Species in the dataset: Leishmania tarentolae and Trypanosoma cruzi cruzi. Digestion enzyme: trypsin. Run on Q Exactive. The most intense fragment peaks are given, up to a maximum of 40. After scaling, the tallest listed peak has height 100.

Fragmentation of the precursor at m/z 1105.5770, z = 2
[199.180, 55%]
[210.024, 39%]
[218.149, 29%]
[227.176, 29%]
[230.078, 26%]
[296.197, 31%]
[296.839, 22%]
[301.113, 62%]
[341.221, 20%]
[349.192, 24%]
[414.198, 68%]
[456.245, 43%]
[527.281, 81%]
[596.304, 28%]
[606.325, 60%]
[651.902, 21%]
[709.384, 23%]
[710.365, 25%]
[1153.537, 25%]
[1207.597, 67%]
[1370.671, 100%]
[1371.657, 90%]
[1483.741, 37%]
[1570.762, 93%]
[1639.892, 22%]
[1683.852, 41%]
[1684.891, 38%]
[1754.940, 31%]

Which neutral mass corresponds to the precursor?
Neutral mass = 2 × (m/z − 1.00728) = 2209.139 Da.

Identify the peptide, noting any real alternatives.
IINDALSLYSSNEAIKEMAK - very high, 99%

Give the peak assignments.
199.180 [a2]; 218.149 [y2]; 227.176 [b2]; 230.078 [int. ND]; 301.113 [int. NDA]; 341.221 [b3]; 349.192 [y3]; 414.198 [int. INDA]; 456.245 [b4]; 527.281 [b5]; 606.325 [y5]; 709.384 [b7-H2O]; 710.365 [b7-NH3]; 1207.597 [y11]; 1370.671 [y12]; 1483.741 [y13]; 1570.762 [y14]; 1683.852 [y15]